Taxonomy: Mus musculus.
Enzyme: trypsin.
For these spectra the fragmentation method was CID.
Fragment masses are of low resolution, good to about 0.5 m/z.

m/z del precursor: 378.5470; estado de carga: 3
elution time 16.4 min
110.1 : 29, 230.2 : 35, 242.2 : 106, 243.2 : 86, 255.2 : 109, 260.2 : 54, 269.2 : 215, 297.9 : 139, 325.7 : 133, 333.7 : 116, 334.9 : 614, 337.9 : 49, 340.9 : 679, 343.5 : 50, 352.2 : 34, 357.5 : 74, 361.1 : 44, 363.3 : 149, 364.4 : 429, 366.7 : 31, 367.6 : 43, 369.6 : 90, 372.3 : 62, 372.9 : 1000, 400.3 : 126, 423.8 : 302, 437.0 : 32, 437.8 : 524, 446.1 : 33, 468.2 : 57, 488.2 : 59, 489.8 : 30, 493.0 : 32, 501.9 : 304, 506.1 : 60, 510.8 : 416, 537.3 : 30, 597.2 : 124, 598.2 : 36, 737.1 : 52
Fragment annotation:
y2: 260.2
y4: 468.2
y5: 597.2
y6++: 367.6
b2: 400.3
b3: 537.3
b3++: 269.2
b4++: 333.7
b5++: 369.6
b6++: 437.8
b7++: 501.9
b7+++: 334.9
y2-H2O: 242.2
a2: 372.3
precursor-H2O+++: 372.9
imm. H: 110.1
y5 isotope: 598.2
Candidate: (tmt)-GLHEAHQL [firm, 99%]
Molecular formula: C47[13C]4H81N14[15N]O14 | Theoretical neutral mass: 1132.6192 Da | Mass error: -0.0 ppm | Share of listed intensity explained: 54% | Cleavages seen: 6 of 7 | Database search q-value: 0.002 | Protein match: Glutathione hydrolase 7 (Ggt7, Q99JP7) | Species: Mus musculus | Observed mass: 1132.619 Da | Specificity: one end was not made by the enzyme | Order taken from the database: G1-L2